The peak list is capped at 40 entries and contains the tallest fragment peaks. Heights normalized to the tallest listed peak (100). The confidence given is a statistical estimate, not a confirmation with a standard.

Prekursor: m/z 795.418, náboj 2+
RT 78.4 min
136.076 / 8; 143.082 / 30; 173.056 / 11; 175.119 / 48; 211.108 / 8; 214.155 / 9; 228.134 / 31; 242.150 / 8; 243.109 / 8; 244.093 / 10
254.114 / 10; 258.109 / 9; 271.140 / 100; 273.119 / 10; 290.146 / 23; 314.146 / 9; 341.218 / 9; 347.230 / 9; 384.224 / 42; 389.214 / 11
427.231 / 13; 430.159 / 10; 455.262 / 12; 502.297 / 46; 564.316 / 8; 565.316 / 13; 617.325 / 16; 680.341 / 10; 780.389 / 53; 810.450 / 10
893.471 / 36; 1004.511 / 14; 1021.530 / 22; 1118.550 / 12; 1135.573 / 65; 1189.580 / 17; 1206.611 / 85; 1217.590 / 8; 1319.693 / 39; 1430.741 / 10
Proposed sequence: [+43.0058]-VQLANQIYDLVDR
Conf.: near certain, 99%
Chemical formula: C69H112N20O23
Calculated mass: 1588.8209 Da
Matched intensity: 85%
Bond coverage: 12 of 12
Protein match: Inhibitor of growth protein 3 (ING3, Q9NXR8)
Species: Homo sapiens
Measured neutral mass: 1588.821 Da
Assigned peaks: 136.076 imm(Y), 143.082 b1, 175.119 y1, 214.155 internal QL-CO, 242.150 internal QL, 243.109 internal NQ, 254.114 b2-NH3, 271.140 b2, 273.119 y2-NH3, 290.146 y2, 314.146 internal ANQ, 384.224 b3, 389.214 y3, 427.231 internal QLAN, 455.262 b4, 502.297 y4, 617.325 y5, 680.341 b6-NH3, 780.389 y6, 810.450 b7, 893.471 y7, 1004.511 y8-NH3, 1021.530 y8, 1118.550 y9-NH3, 1135.573 y9, 1189.580 y10-NH3, 1206.611 y10, 1319.693 y11

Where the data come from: The sample originates from Homo sapiens. Experimental condition: clinical group: histologically normal; time: adult; material: CD4+ T cells; extract: basic reversed-phase peptide fractionation; method: basic reversed-phase fractionation, LTQ Orbitrap Elite; fraction: 22. Proteins were cut into peptides with trypsin. The data were collected using HCD fragmentation.